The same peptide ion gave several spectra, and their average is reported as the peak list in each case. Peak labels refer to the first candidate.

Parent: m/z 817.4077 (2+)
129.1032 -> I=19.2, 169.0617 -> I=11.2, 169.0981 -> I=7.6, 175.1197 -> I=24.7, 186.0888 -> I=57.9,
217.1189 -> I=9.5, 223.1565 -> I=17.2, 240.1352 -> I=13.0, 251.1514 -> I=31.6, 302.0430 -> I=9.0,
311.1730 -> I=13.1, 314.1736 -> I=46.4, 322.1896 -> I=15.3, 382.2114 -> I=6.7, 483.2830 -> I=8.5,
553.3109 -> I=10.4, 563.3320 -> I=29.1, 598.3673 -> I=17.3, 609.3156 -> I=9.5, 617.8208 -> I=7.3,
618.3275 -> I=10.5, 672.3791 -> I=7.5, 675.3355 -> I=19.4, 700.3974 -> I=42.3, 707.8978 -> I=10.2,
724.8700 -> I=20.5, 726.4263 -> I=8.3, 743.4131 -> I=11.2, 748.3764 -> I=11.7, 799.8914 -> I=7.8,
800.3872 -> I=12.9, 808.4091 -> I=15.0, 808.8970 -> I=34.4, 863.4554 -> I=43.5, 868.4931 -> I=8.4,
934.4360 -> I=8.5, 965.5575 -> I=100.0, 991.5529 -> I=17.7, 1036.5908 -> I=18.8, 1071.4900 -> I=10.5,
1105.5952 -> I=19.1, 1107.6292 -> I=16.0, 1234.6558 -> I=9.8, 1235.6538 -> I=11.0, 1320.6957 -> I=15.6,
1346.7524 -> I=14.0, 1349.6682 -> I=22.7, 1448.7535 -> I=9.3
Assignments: 186.09 b2; 863.46 y7; 700.40 y6; 808.90 precursor-NH3++; 563.33 y5; 175.12 y1; 1349.67 y11; 724.87 y12++; 675.34 y11++; 1105.60 y9; 991.55 y8; 322.19 y2; 808.41 precursor-H2O++; 169.06 b2-NH3; 1235.65 y10 13C; 618.33 y10++ 13C; 1071.49 b9; 553.31 y9++; 1234.66 y10; 609.32 y10-NH3++; 1448.75 y12; 934.44 b8; 617.82 y10++
Candidate: GQVDENKYHGALFR
Estimated probability: 0.99
Modifications: none | Chemical formula: C72H108N22O22 | Calculated mass: 1632.8009 Da | Share of listed intensity explained: 51% | Order taken from the database: G1-Q2, G10-L12

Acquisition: The sample originates from Escherichia coli. Precursor fragmentation: HCD.